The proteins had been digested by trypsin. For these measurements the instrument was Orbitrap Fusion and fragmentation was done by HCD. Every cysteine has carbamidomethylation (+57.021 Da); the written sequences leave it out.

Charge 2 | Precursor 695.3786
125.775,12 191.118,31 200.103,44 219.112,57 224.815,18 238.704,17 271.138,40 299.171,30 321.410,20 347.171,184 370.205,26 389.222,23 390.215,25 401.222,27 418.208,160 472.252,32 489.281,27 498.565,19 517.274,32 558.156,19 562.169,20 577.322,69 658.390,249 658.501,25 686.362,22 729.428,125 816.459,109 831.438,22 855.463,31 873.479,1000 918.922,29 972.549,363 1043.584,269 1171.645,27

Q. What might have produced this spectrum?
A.
- FAQAVGSAPSSVIR - high, 99%

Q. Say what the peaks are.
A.
* 873.48 = y_9
* 972.55 = y_10
* 1043.58 = y_11
* 658.39 = y_6
* 347.17 = b_3
* 418.21 = b_4
* 729.43 = y_7
* 816.46 = y_8
* 577.32 = y_12-H2O^2+
* 219.11 = b_2
* 200.10 = int(AQ)
* 271.14 = int(AQA)
* 517.27 = b_5
* 855.46 = y_9-H2O
* 191.12 = a_2
* 299.17 = int(QAV)
* 489.28 = a_5
* 1171.65 = y_12
* 390.22 = a_4